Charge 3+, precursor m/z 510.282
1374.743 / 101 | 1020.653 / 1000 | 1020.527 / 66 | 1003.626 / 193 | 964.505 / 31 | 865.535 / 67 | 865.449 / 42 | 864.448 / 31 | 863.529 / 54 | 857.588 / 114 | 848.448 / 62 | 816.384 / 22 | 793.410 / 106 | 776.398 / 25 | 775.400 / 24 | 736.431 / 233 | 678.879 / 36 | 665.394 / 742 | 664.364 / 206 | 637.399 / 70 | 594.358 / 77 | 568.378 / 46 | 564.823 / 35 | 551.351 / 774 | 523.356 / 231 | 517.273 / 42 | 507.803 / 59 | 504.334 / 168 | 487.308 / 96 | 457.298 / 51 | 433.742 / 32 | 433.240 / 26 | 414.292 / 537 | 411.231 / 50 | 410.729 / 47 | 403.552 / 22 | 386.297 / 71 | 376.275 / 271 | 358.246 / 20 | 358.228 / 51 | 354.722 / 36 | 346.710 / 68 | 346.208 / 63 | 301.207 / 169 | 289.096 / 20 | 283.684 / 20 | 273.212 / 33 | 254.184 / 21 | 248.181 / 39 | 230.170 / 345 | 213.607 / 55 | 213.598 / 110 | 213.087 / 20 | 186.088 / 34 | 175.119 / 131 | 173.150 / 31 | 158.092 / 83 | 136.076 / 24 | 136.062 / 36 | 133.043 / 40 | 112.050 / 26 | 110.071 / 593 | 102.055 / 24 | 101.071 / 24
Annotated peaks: 376.275 -> y1 +K(tmt) | 504.334 -> y2 +Q | 664.364 -> y3 +C(cam) | 793.410 -> y4 +E | 864.448 -> y5 +A | 301.207 -> b1 +(tmt)-A | 414.292 -> b2 +L | 551.351 -> b3 +H | 665.394 -> b4 +N | 736.431 -> b5 +A | 433.240 -> b6 2+ +E | 487.308 -> y2-NH3 | 775.400 -> y4-H2O | 848.448 -> b6-NH3 | 273.212 -> a1 | 386.297 -> a2 | 523.356 -> a3 | 637.399 -> a4 | 158.092 -> int. NA-CO | 186.088 -> int. NA | 289.096 -> int. C(cam)Q | 101.071 -> immonium Q | 102.055 -> immonium E | 110.071 -> immonium H | 133.043 -> immonium C(cam) | 230.170 -> whole tag
Possible peptides:
#1 (tmt)-ALHNAEC(cam)QK(tmt): almost certain
Molecular formula: C59[13C]8H111N17[15N]2O19S
Explained intensity: 63%
Cleavages seen: 8 of 8
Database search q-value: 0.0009
Protein match: Pleiotrophin (PTN, P21246)
Location: 125-133
Taxon: Homo sapiens
Order not fixed by the main ion series: none

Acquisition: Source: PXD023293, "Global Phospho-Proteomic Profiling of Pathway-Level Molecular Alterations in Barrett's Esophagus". Organism of origin: Homo sapiens. Conditions of this sample: material: esophageal biopsy; multiplexed: Barrett's esophagus, paired adjacent normal and non-Barrett's control biopsies. The protease used was trypsin. Mass spectrometer used: Q Exactive HF-X. Fragment m/z values are singly charged equivalents where a charge could be assigned, and as recorded otherwise.